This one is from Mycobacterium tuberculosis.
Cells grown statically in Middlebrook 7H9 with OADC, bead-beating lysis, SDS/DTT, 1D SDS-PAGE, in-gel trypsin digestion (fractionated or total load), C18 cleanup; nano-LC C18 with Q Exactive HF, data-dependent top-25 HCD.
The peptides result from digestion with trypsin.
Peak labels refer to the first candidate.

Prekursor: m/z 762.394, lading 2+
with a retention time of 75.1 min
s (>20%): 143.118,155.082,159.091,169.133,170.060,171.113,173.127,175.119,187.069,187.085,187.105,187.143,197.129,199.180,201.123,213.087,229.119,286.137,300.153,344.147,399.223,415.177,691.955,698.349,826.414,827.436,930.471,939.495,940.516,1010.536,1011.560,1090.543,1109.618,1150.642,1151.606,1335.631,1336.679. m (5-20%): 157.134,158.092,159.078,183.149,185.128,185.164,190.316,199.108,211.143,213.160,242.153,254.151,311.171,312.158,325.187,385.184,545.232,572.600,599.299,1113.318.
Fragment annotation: 158.092 [y1-NH3] | 159.078 [a2] | 175.119 [y1] | 187.069 [b2] | 286.137 [internal DVA] | 300.153 [b3] | 415.177 [b4] | 698.349 [y5] | 826.414 [b8] | 939.495 [y7] | 1010.536 [y8] | 1109.618 [y9]
Likeliest peptide: ADLDVALQFVNYR [confident, 99%]
Mods: none
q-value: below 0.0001
Observed mass: 1522.773 Da